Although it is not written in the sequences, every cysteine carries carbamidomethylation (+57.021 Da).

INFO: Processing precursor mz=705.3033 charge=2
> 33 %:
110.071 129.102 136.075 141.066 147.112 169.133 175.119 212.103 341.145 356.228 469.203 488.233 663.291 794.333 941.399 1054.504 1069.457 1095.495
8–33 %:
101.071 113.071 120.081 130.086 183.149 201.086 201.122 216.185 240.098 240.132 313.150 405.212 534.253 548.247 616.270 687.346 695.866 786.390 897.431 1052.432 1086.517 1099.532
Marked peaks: 101.07: immonium Q, 113.07: a2+, 120.08: immonium F, 141.07: b2+, 175.12: y1+, 201.09: internal-AE, 212.10: b3+, 313.15: a4+, 341.15: b4+, 405.21: y3+, 469.20: b5+, 534.25: y4+, 616.27: b6+, 663.29: y5+, 794.33: y6+, 941.40: y7+, 1052.43: y8-NH3+, 1069.46: y8+
Top hit: (+26.02)-GGAEQFMEETER, 0.90
Calculated mass: 1408.5929 Da
Matched intensity: 49%
Bond coverage: 9 of 11
Neutral mass: 1408.592 Da

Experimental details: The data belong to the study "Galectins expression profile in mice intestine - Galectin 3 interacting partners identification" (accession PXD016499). The sample comes from Mus musculus. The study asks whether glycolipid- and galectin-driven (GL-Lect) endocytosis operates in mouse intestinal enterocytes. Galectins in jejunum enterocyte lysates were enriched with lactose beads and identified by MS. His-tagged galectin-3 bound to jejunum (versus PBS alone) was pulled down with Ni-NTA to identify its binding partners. Sample conditions: strain: C57BL/6; material: jejunum enterocytes. Proteins were cut into peptides with trypsin. Acquired with HCD fragmentation.